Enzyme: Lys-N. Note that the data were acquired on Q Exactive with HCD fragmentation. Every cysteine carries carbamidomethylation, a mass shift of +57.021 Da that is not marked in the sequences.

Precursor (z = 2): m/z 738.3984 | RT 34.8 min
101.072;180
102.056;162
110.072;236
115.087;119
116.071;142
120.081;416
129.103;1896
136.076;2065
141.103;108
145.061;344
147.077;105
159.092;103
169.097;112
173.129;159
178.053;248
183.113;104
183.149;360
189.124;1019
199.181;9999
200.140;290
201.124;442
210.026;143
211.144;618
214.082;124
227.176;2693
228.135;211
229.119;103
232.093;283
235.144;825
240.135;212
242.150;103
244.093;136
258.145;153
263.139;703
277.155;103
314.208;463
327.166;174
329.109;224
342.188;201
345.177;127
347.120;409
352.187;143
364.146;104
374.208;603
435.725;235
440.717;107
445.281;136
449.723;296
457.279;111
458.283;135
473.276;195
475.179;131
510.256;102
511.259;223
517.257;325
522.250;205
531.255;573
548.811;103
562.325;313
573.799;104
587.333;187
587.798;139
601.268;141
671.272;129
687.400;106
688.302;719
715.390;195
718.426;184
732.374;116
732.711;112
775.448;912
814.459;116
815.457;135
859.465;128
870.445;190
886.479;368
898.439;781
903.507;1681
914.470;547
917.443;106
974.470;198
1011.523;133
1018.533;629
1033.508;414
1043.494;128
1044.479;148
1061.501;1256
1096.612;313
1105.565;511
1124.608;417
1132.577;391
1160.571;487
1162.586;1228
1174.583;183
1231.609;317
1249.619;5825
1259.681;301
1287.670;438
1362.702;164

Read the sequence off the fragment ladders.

Precursor neutral mass is 1474.782 Da (m/z 738.3984, charge state 2+).

y fragments, read from the C-terminus, starting with one water and one proton (19.018):
y2 189.124: +170.106 = a gap consistent with A + V, or G + L/I
y3 352.187: +163.063 = Y
y5 562.325: +210.138 = a gap consistent with L/I + P
y6 718.426: +156.101 = R
y7 775.448: +57.022 = G
y8 903.507: +128.059 = Q
y9 1018.533: +115.026 = D
y10 1105.565: +87.032 = S
y11 1162.586: +57.021 = G
y12 1249.619: +87.033 = S
y13 1362.702: +113.083 = L/I
How far from the last y ion to MH+? 113.09 = L/I

b fragments, read from the N-terminus, starting with one proton (1.007):
b2 227.176: +226.169 = perhaps L/I + L/I
b3 314.208: +87.032 = S
b? 914.470: +600.262 = a stretch of undetermined residues
b? 1011.523: +97.053 = P
b? 1124.608: +113.085 = L/I
b? 1287.670: +163.062 = Y
Whole peptide (MH+, less water) minus the last b ion: 170.11 = a gap consistent with A + V, or G + L/I

Together the steps give LLSGSDQGRPLY[170.106 Da], with each open stretch written as its mass. Read L as L or I.

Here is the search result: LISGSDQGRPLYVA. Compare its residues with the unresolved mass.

170.106 Da is VA, whose residues add up to 170.106.
Total: 1474.778 Da calculated, 1474.782 Da from the precursor.

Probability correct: 99%
Peak assignments: 189.124 = y2; 352.187 = y3; 562.325 = y5; 718.426 = y6; 775.448 = y7; 903.507 = y8; 1018.533 = y9; 1105.565 = y10; 1162.586 = y11; 1249.619 = y12; 1362.702 = y13; 227.176 = b2; 314.208 = b3; 914.470 = b9; 1011.523 = b10; 1124.608 = b11; 1287.670 = b12; 886.479 = y8-NH3; 1231.609 = y12-H2O; 199.181 = a2; 1096.612 = a11; 1259.681 = a12; 145.061 = internal-SG; 173.129 = internal-IS-CO; 183.113 = internal-IS-H2O; 183.149 = internal-PL-CO; 201.124 = internal-IS; 211.144 = internal-PL; 214.082 = internal-SGS-H2O; 232.093 = internal-SGS; 235.144 = internal-YV-CO; 240.135 = internal-ISG-H2O; 244.093 = internal-DQ; 258.145 = internal-ISG; 263.139 = internal-YV; 277.155 = internal-LY; 342.188 = internal-QGR; 345.177 = internal-ISGS; 347.120 = internal-SGSD; 374.208 = internal-PLY; 473.276 = internal-PLYV; 101.072 = Imm-Q; 136.076 = Imm-Y